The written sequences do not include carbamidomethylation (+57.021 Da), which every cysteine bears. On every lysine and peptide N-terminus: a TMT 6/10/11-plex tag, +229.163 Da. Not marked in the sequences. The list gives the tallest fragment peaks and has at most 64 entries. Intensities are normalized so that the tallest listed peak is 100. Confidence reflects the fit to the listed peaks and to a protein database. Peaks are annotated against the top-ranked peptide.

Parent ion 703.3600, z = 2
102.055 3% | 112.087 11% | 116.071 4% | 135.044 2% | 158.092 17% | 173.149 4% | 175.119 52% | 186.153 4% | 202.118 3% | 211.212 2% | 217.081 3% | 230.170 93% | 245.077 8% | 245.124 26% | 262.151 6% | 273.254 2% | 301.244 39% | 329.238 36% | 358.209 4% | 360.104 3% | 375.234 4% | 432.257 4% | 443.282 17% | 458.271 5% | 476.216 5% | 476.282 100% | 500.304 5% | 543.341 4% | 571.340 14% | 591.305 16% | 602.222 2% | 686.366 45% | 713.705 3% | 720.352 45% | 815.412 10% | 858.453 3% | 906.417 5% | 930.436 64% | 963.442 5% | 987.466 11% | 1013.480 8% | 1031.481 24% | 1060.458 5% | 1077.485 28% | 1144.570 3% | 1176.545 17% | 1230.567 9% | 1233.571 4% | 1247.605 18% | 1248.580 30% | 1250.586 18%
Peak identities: 476.282 (y4); 230.170 (whole tag); 930.436 (b7); 175.119 (y1); 720.352 (y6); 686.366 (b5); 301.244 (a1); 329.238 (b1); 1077.485 (y10); 245.124 (y2-NH3); 1031.481 (b8); 158.092 (y1-NH3); 443.282 (b2); 591.305 (y5); 571.340 (b4); 112.087 (immonium R-NH3); 815.412 (b6); 1013.480 (b8-H2O); 245.077 (internal-DE); 262.151 (y2); 963.442 (y9); 1060.458 (y10-NH3); 906.417 (y8); 500.304 (b3); 458.271 (y4-H2O); 543.341 (a4); 375.234 (y3); 358.209 (y3-NH3); 360.104 (internal-DED); 1144.570 (b9); 217.081 (internal-DT); 102.055 (immonium E)
Hits:
1. VNGADEDTISR 0.99
Modifications: only the fixed ones
Chemical formula: C54[13C]4H97N16[15N]O23
Theoretical neutral mass: 1404.7048 Da
Error: +0.5 ppm
Explained intensity: 83%
Bonds covered: 10 of 10
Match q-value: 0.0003
Organism: Homo sapiens

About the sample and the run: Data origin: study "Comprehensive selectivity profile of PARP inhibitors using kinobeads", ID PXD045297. The biological source of the sample is Homo sapiens. Recorded for this sample: material: lysate mix of HEK293, K-562, HepG2 cells and placenta; method: kinobeads pull-down, TMT labelled. Digested with trypsin.